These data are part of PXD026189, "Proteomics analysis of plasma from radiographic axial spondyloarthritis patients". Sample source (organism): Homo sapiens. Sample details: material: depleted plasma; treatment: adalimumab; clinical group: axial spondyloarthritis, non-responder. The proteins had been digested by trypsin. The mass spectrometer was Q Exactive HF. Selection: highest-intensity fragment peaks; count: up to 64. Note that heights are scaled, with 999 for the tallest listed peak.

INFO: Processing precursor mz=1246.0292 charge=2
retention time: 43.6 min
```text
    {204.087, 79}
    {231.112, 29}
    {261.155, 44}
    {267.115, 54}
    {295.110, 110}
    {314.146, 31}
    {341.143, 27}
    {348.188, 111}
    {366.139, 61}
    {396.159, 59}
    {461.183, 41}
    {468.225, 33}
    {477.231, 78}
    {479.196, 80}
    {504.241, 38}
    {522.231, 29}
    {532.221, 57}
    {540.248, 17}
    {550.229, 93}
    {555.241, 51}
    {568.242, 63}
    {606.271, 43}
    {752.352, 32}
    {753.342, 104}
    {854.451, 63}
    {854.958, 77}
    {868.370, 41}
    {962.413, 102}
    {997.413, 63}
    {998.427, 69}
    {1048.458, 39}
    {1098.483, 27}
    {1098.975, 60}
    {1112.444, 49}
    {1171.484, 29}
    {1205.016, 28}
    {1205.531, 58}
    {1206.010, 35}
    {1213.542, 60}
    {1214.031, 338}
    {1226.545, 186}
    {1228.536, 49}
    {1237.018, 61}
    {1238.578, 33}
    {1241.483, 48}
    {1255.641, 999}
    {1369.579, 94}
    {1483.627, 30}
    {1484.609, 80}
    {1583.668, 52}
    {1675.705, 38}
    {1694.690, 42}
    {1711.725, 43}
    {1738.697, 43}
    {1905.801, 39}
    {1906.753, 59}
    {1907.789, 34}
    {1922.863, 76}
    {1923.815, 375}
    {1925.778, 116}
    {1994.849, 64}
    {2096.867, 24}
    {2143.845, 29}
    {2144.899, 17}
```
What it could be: {"M[Oxidation]FTTAPDQVDKEDEDFQ[Deamidated]ESNK": 0.99}
PTMs: oxidation on M1 and deamidation on Q17; Monoisotopic mass: 2490.0380 Da; Precursor mass error: +2.3 ppm; Intensity explained: 52%; Protein: Ceruloplasmin (CP, P00450); Organism: Homo sapiens; Neutral mass: 2490.044 Da; Order not shown by the fragments: M1-F2, P6-D7, N20-K21
Peak annotations: b2-CH4SO (231.112); y2 (261.155); a2 (267.115); b2 (295.110); internal-PDQ (341.143); y3 (348.188); b3 (396.159); y4 (477.231); b4-H2O (479.196); a5 (540.248); b5-H2O (550.229); internal-PDQVD (555.241); b5 (568.242); y5 (606.271); y6 (753.342); y7 (868.370); y16(2+) (962.413); y8 (997.413); y18(2+) (1048.458); y19(2+) (1098.975); y9 (1112.444); precursor-CH4SO(2+) (1214.031); precursor-H2O(2+) (1237.018); y10 (1241.483); y11 (1369.579); y12 (1484.609); y13 (1583.668); y14-NH3 (1694.690); y14 (1711.725); b15 (1738.697); y16-H2O (1905.801); y16-NH3 (1906.753); y16 (1923.815); y17 (1994.849); b18 (2143.845)